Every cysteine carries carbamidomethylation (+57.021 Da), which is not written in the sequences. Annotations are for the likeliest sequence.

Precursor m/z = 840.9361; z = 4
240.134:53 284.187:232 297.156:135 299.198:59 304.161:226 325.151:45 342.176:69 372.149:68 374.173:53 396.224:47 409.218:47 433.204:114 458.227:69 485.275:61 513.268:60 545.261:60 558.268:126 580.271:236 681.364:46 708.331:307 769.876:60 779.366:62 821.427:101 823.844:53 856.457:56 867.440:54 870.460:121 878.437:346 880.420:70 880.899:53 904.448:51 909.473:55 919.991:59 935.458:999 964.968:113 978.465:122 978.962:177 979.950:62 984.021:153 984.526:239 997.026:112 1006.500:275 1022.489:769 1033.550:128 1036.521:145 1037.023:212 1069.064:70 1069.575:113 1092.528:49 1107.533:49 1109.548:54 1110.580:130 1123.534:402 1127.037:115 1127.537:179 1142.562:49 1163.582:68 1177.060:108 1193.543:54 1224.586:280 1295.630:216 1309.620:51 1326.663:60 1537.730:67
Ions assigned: y(2)+ = 304.161, y(3)+ = 433.204, y(4)+ = 580.271, y(5)+ = 708.331, y(7)+ = 878.437, y(8)+ = 935.458, y(9)+ = 1022.489, y(10)+ = 1123.534, y(11)+ = 1224.586, y(12)+ = 1295.630, b(3)+ = 342.176, b(16)++ = 870.460, b(19)++ = 984.021, b(20)++ = 1033.550, b(21)++ = 1069.064, b(3)-NH3+ = 325.151, b(22)-H2O++ = 1110.580, internal-PTSGGI = 513.268, b(19)++ isotope = 984.526
Likeliest peptide: NLNSGLNLVHTYKPTSGGIVATTSGGLQFEER (good)
Modified residues: none | Backbone bonds with an ion: 13 of 31 | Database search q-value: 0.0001 | Protein match: TonB-dependent receptor (MXAN_4746, Q1D365) | Location: 494-525 | Protein's organism: Myxococcus xanthus | Order not fixed by the main ion series: N1-N3, S4-S16, G17-I19, G26-L27, E31-R32

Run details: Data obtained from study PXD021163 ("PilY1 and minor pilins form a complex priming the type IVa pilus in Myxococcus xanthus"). Taxon: Myxococcus xanthus DK 1622. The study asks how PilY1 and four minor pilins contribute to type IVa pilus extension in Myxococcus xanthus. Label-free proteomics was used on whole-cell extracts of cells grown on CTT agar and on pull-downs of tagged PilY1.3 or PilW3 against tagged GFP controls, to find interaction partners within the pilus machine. Digested with trypsin. Spectra from Q Exactive.